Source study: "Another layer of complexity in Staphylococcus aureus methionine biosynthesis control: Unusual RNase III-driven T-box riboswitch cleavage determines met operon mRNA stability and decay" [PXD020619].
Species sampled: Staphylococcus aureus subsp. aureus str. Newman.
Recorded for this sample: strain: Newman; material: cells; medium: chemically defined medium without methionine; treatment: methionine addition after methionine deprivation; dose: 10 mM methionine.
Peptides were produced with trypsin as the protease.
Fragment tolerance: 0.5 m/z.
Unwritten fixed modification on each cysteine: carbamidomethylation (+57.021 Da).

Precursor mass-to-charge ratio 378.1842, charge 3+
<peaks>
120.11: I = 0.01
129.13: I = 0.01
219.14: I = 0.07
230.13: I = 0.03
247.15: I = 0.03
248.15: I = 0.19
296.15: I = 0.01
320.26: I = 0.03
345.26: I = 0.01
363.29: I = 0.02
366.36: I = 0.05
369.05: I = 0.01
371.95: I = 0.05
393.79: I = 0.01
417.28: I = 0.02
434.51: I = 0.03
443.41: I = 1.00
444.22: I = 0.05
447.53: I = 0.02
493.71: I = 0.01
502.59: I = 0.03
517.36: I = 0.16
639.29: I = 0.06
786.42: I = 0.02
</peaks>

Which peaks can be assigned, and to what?
immonium F = 120.11, a2 = 219.14, b2 = 247.15, y2 = 248.15, y3 = 363.29, b7^2+ = 443.41, y8^2+ = 517.36

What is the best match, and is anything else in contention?
- VFHRDDDTK | 99%